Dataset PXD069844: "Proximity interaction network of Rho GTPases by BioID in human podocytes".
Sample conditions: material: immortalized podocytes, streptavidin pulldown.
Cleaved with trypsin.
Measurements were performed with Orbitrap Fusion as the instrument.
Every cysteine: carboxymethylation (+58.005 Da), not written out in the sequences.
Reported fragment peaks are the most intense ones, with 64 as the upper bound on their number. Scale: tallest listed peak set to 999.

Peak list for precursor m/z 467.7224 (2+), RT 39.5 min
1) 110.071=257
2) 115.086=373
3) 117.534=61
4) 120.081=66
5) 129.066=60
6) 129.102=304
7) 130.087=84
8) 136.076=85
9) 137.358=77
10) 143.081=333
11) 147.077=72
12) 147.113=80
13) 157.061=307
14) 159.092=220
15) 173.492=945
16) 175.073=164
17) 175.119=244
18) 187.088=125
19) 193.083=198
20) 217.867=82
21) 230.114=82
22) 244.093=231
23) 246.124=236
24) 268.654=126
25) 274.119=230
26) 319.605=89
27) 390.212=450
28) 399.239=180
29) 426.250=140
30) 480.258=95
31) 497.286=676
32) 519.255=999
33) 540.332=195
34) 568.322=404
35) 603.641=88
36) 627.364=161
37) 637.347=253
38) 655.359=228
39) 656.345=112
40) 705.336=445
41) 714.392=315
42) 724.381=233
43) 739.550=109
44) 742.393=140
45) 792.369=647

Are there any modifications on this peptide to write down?
None.

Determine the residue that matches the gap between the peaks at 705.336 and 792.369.
The peaks are 87.033 apart, matching serine (S) with residue mass 87.032.

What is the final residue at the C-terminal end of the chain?
Arginine [R].

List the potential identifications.
AASWESQR
Certainty: very high

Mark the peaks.
519.255 -> y4, 792.369 -> y6, 390.212 -> y3, 705.336 -> y5, 115.086 -> a2, 143.081 -> b2, 175.119 -> y1, 159.092 -> W immonium, 230.114 -> b3

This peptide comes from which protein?
Transcription termination factor 1 (TTF1, Q15361), residues 175 to 182.

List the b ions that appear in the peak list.
b2 and b3.